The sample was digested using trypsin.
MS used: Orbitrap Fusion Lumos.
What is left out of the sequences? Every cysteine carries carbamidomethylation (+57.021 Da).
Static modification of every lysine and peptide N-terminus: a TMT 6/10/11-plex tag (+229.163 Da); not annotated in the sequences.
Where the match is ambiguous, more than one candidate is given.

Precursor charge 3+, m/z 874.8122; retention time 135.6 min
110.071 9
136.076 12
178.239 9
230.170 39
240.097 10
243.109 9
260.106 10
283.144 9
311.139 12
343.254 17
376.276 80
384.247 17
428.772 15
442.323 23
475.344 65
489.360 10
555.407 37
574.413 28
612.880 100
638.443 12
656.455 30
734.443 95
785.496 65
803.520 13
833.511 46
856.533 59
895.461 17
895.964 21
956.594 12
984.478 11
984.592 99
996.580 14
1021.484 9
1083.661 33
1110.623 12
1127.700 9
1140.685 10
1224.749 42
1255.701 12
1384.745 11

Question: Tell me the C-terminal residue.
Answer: K = lysine.

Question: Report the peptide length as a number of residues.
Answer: Peptide length = 19 residues.

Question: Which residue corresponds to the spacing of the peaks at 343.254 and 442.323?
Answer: A gap of 99.069 fits valine (V), residue mass 99.068.

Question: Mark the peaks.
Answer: y1 +K 376.276, y2 +V 475.344, y3 +V 574.413, y4 +C 734.443, y5 +V 833.511, y6 +Y 996.580, y7 +N 1110.623, b1 +L 343.254, b2 +V 442.323, b3 +L 555.407, b4 +T 656.455, b5 +E 785.496, b6 +A 856.533, b7 +Q 984.592, b8 +V 1083.661, b9 +G 1140.685, b10 +D 1255.701, b11 +E 1384.745, b4-H2O 638.443, a7 956.594, internal QN 243.109, internal VC 260.106, Y immonium 136.076, tag ion 230.170

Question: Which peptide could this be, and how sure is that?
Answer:
1. LVLTEAQVGDEQNYVCVVK - 0.99

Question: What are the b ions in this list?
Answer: b1, b2, b3, b4, b5, b6, b7, b8, b9, b10 and b11.

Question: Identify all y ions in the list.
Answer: y1, y2, y3, y4, y5, y6 and y7.